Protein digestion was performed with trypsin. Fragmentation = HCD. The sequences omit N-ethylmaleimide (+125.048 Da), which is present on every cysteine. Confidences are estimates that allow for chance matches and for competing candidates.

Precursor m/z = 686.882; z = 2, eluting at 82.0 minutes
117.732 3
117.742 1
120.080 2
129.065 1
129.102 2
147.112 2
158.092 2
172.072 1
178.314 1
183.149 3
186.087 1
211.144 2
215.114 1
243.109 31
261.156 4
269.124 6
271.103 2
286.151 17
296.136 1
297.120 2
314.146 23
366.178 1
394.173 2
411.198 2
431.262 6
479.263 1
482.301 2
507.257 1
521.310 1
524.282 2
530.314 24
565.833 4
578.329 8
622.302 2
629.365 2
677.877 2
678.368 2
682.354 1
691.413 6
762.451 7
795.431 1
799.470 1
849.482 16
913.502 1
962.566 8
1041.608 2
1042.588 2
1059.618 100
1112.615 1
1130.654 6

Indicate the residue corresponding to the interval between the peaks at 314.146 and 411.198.
The distance between the peaks is 97.052, which fits the residue mass of proline (P), 97.053.

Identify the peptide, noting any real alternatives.
1. AGNAPLSALFGLNK | 99%

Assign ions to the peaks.
120.08: immonium F
129.07: b2
129.10: y1-H2O
147.11: y1
158.09: int NA-CO
172.07: int GN
183.15: int PL-CO
186.09: int NA
211.14: int PL
215.11: a3
243.11: b3
261.16: y2
286.15: a4
296.14: b4-H2O
297.12: b4-NH3
314.15: b4
394.17: b5-NH3
411.20: b5
431.26: y4
482.30: int PLSAL
507.26: b6-NH3
521.31: y10-H2O(2+)
524.28: b6
530.31: y10(2+)
565.83: y11(2+)
578.33: y5
629.37: int PLSALF
677.88: parent-H2O(2+)
678.37: parent-NH3(2+)
682.35: b8
691.41: y6
762.45: y7
795.43: b9
849.48: y8
962.57: y9
1041.61: y10-H2O
1042.59: y10-NH3
1059.62: y10
1112.62: b12
1130.65: y11

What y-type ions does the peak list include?
y1, y2, y4, y5, y6, y7, y8, y9, y10 and y11.

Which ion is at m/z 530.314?
m/z 530.314 is labelled y10(2+), which refers to the last 10 residues (PLSALFGLNK), charge 2+.

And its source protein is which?
tRNA pseudouridine(55) synthase (RHTO0S_02e04676g, A0A061APH0, Rhodotorula toruloides), residues 4 to 17; the same sequence is also encoded elsewhere (other genes: 1).

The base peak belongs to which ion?
The signal at m/z 1059.618 corresponds to y10, namely the last 10 residues (PLSALFGLNK), charge 1+.